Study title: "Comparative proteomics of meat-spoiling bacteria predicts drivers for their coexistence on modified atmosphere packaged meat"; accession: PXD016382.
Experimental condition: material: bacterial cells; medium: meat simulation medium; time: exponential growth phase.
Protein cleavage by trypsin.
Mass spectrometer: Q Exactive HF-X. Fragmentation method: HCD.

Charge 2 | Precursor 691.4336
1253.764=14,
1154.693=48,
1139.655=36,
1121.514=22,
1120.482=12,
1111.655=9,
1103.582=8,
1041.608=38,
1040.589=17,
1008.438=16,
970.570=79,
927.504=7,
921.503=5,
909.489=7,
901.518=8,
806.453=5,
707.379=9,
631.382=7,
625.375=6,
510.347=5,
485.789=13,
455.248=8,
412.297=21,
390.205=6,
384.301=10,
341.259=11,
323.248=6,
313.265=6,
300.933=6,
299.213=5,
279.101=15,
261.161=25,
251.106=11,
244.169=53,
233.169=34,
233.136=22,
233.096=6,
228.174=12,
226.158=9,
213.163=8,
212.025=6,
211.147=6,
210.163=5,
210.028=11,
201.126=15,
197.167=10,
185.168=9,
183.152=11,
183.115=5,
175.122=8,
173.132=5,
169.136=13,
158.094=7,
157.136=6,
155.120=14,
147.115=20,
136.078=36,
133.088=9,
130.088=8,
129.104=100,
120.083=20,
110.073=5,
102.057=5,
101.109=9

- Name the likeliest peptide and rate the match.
  KVIAPLELELTR
Confidence: 99%
Could also be: n/a

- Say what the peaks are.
  y8 (970.57), y10 (1154.69), y9 (1041.61), b4 (412.30), y11 (1253.76), y8^2 (485.79), b2 (228.17), b3 (341.26), a4 (384.30), a1 (101.11), y1 (175.12), y5 (631.38), y1-NH3 (158.09), b2-NH3 (211.15), b3-H2O (323.25), a3 (313.27), imm(E) (102.06), b2-H2O (210.16)